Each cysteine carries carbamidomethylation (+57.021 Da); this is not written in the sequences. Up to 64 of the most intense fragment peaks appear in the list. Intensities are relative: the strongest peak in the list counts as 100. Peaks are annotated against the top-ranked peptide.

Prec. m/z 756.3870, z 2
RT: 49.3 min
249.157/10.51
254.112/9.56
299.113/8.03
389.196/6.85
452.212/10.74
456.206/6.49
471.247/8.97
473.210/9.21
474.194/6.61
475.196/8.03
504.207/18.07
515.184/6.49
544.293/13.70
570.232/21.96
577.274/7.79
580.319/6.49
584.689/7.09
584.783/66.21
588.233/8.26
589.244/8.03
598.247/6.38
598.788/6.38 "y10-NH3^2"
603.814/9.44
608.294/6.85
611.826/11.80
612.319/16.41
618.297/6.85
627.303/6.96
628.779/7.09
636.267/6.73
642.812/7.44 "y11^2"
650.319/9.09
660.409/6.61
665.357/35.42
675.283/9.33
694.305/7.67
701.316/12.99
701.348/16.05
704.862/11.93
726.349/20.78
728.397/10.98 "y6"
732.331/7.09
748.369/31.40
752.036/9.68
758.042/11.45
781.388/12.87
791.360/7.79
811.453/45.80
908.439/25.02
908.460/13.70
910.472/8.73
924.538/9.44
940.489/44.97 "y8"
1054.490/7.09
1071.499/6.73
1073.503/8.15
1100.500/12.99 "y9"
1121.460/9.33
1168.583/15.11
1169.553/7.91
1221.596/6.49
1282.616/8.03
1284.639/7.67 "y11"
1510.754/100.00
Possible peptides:
1) NLALCPDNQTPLR: 0.90
Modifications: only the fixed ones | Elemental formula: C63H106N20O21S | Calculated mass: 1510.7562 Da | Precursor error: +2.1 ppm | Bonds covered: 4 of 12 | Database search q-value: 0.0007 | Stretches of unproven order: N1-L2, A3-L4, P6-D7, N8-R13

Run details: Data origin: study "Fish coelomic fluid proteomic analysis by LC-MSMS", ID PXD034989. Proteins were cut into peptides with trypsin. Spectra were acquired on timsTOF Pro.